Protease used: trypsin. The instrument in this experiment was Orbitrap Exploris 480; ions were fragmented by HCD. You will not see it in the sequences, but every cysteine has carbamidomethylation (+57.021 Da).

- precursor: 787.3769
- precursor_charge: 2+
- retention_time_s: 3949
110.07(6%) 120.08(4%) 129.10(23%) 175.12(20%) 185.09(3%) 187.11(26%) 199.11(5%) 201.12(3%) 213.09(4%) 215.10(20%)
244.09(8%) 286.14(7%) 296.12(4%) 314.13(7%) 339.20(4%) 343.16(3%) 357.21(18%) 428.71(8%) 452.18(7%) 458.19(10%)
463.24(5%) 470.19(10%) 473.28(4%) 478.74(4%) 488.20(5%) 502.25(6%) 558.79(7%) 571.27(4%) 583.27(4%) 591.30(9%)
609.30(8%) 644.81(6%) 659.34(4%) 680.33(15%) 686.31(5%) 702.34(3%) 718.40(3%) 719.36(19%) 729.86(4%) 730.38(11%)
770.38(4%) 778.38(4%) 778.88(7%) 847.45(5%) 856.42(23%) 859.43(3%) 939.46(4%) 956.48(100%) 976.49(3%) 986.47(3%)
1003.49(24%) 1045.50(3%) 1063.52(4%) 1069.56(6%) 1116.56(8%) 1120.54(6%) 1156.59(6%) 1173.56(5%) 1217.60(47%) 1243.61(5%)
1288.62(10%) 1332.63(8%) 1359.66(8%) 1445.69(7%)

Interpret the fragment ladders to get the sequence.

The precursor appears at m/z 787.3769 with charge 2+; its neutral mass is 1572.739 Da.

Here is the y series, read from the C-terminus and starting from water plus a proton (19.018):
y1 175.12: +156.10 = R
y3 463.24: +288.12 = a gap that could be C(+57.02) + K
y4 591.30: +128.06 = Q
y5 719.36: +128.06 = Q
y6 856.42: +137.06 = H
y7 1003.49: +147.07 = F
y8 1116.56: +113.07 = L/I
y10 1288.62: +172.06 = a gap that could be D + G
y11 1359.66: +71.04 = A
The gap from the last y ion to the whole peptide (MH+) is 214.09, which corresponds to a gap that could be D + V

b ions read from the N-terminal end; the starting point is a proton (1.007):
b2 215.10: +214.09 = a gap that could be D + V
b3 286.14: +71.04 = A
b4 343.16: +57.02 = G
b5 458.19: +115.03 = D
b6 571.27: +113.08 = L/I

Partial sequence: (214.09 Da)AGDLFHQQ(288.12 Da)R. L stands for leucine or isoleucine, which have the same mass.

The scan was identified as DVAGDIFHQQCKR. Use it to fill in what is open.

214.09: DV, 214.095 by calculation
288.12: C[Carbamidomethyl]K, 288.126 by calculation
Calculated mass 1572.747 Da; observed 1572.739 Da.

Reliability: 99%
Fragment assignments: y1 (175.12), y3 (463.24), y4 (591.30), y5 (719.36), y6 (856.42), y6^2+ (428.71), y7 (1003.49), y7^2+ (502.25), y8 (1116.56), y8^2+ (558.79), y10 (1288.62), y10^2+ (644.81), y11 (1359.66), y11^2+ (680.33), y12^2+ (729.86), b2 (215.10), b3 (286.14), b4 (343.16), b5 (458.19), b6 (571.27), y5-NH3 (702.34), a2 (187.11), internal-AGD (244.09), immonium H (110.07), immonium F (120.08)